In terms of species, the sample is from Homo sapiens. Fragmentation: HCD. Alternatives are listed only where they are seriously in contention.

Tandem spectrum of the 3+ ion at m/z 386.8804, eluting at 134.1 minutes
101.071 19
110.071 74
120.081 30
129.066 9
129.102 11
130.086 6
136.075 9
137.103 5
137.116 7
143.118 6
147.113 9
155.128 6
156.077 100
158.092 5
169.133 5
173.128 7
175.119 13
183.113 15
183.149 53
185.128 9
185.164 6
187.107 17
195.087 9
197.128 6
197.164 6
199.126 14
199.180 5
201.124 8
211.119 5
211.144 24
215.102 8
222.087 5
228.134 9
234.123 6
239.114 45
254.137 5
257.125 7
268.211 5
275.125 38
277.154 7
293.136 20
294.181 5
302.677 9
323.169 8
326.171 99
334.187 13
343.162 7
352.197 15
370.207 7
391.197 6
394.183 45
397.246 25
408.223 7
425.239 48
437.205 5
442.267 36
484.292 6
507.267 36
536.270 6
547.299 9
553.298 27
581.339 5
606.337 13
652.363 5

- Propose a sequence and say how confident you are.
  PIDVQVITHH (confident, 99%)

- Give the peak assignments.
  y1 at 156.077, y2 at 293.136, y3 at 394.183, y4 at 507.267, y4^2+ at 254.137, y5 at 606.337, b2 at 211.144, b3 at 326.171, b4 at 425.239, b5 at 553.298, b6 at 652.363, y2-H2O at 275.125, b5-NH3 at 536.270, a2 at 183.149, a4 at 397.246, DV-CO internal at 187.107, TH-CO internal at 211.119, DV internal at 215.102, VQ internal at 228.134, TH internal at 239.114, ITH-H2O internal at 334.187, DVQ internal at 343.162, ITH internal at 352.197, QVIT internal at 442.267, imm. Q at 101.071, imm. H at 110.071

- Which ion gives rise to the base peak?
  The annotation at m/z 156.077 is y1, which stands for the last residue (H), charge 1+.

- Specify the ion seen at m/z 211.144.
  The annotation at m/z 211.144 is b2, which stands for the first 2 residues (PI), charge 1+.